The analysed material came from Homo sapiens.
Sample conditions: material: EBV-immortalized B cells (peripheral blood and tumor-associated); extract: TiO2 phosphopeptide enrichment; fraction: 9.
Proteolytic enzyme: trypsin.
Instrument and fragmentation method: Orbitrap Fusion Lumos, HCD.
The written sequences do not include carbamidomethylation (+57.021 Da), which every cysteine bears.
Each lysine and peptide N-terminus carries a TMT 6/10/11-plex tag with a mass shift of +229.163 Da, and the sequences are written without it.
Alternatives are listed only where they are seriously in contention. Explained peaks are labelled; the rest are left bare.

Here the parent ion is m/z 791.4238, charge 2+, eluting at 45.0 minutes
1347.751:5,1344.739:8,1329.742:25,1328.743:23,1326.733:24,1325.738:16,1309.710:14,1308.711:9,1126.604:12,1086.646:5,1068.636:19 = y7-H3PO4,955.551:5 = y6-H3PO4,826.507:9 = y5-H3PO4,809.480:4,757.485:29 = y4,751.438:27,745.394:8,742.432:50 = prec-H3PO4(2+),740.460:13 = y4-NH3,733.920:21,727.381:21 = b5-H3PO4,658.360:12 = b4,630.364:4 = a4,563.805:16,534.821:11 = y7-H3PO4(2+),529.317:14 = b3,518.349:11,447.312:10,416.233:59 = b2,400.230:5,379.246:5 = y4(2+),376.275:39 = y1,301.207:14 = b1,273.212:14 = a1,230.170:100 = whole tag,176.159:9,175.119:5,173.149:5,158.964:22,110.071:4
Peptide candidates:
* ADLES(ph)PQRK: 99%
PTMs: phosphorylation on S5 | Share of listed intensity explained: 59% | Cleavages seen: 6 of 8 | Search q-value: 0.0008 | From protein: Krueppel-like factor 13 (KLF13, Q9Y2Y9) | Protein positions: 158-166 | Neutral mass: 1580.833 Da | Stretches of unproven order: P6-R8